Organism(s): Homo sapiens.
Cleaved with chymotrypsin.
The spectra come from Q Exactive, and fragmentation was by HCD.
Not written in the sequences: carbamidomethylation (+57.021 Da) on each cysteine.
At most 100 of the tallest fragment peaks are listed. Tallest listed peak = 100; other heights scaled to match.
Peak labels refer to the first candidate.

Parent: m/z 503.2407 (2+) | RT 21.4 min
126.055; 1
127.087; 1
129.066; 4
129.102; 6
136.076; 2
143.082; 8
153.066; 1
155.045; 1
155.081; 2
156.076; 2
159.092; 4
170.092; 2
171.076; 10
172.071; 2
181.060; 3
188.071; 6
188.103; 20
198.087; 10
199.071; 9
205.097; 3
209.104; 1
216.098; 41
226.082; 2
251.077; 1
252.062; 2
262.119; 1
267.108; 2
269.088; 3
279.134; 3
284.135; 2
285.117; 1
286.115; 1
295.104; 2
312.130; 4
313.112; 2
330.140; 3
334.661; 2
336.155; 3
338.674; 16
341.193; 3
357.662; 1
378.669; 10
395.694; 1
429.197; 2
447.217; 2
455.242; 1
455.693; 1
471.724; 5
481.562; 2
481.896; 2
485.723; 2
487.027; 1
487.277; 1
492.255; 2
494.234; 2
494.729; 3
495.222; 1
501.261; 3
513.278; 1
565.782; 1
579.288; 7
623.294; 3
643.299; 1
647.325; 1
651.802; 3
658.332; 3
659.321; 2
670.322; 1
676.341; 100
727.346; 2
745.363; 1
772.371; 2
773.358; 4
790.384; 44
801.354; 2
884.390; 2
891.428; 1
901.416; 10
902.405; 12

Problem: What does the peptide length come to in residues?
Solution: 9 residues.

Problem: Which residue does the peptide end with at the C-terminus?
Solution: Tyrosine, written Y.

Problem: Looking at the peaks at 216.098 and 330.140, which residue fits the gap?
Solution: They sit 114.042 apart, and that matches asparagine (N) (residue mass 114.043).

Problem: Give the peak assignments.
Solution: 676.341 y6; 790.384 y7; 216.098 b2; 188.103 a2; 338.674 y6++; 198.087 b2-H2O; 199.071 b2-NH3; 579.288 y5; 773.358 y7-NH3; 312.130 b3-H2O; 341.193 internal PSR; 658.332 y6-H2O; 330.140 b3; 279.134 y2; 494.729 p-NH3++; 336.155 y3; 313.112 b3-NH3; 494.234 p-H2O++; 492.255 y4; 659.321 y6-NH3; 772.371 y7-H2O; 136.076 immonium Y; 727.346 b7; 155.081 internal GP; 670.322 b6; 891.428 y8; 395.694 y7++; 127.087 internal GP-CO

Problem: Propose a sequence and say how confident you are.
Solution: NTNPSRGPY
Confidence: 99%

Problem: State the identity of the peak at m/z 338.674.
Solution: m/z 338.674 is assigned as y6++, that is, the last 6 residues (PSRGPY), charge 2+.

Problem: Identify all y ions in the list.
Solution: y2, y3, y4, y5, y6, y7 and y8.